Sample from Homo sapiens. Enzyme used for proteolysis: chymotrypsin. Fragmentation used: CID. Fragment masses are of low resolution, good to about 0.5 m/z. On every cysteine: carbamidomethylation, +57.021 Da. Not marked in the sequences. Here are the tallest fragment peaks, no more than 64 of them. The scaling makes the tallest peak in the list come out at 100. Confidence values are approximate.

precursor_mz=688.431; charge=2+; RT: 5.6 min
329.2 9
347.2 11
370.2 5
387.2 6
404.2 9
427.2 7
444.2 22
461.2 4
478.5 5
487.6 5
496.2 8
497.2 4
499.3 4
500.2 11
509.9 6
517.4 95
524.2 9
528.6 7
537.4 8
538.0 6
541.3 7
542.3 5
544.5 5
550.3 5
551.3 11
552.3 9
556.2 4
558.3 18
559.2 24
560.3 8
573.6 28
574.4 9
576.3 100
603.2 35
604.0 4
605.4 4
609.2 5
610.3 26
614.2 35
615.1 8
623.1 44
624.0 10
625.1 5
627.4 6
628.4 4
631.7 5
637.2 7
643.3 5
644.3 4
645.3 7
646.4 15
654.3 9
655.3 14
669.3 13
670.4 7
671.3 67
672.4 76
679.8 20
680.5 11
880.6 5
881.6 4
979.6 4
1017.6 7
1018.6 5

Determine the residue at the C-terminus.
Leucine or isoleucine, written L/I.

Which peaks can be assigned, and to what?
544.5: y5 | 880.6: y8 +KAH | 979.6: y9 +V | 603.2: y11(2+) +PK | 496.2: b5 | 1017.6: b10 | 573.6: b11(2+) +K | 623.1: b12(2+) +V | 1018.6: b10 isotope

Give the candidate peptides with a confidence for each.
GNPKVKAHGKKVL, probability 98%